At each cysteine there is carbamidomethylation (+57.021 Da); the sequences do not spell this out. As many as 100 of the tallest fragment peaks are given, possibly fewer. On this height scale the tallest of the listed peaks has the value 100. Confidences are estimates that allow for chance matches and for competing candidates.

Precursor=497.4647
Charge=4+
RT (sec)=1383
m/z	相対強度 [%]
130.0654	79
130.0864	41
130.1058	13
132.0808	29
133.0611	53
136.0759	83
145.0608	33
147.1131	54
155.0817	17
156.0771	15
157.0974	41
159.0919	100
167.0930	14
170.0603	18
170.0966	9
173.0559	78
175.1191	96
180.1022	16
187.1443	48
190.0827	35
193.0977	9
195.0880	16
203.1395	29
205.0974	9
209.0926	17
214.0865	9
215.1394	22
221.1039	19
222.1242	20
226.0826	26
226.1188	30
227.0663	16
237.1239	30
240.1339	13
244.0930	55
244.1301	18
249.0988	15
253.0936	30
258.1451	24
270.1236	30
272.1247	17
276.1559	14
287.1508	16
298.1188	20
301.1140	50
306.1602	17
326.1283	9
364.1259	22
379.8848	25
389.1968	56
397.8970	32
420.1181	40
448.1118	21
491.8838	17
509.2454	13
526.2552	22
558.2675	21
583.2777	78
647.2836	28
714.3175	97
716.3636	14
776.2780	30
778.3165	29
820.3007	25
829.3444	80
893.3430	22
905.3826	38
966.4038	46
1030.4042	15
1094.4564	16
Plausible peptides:
1) VGDQWDKQHDMGHM[Oxidation]MR (0.80)
2) VGDQWDKQHDMGHMM[Oxidation]R (0.10)
3) VGDQWDKQHDM[Oxidation]GHMMR (0.10)
These differ only in where the modification sits.
Protein's organism: Equus caballus; Neutral mass: 1985.830 Da
Fragment annotation (best match): 157.0974: b2, 159.0919: imm W, 175.1191: y1, 244.1301: a3, 272.1247: b3, 306.1602: y2, 389.1968: y3-CH4SO, 526.2552: y4-CH4SO, 583.2777: y5-CH4SO, 714.3175: y6-CH4SO, 778.3165: y6, 829.3444: y7-CH4SO, 893.3430: y7, 966.4038: y8-CH4SO, 1030.4042: y8

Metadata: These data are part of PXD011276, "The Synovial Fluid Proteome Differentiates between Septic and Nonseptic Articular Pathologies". Sample from Equus caballus. Conditions of this sample: material: synovial fluid; health: osteoarthritis; extract: ProteoMiner low-abundance protein enrichment, on-bead tryptic digest. Enzyme used for proteolysis: trypsin. MS used: Q Exactive.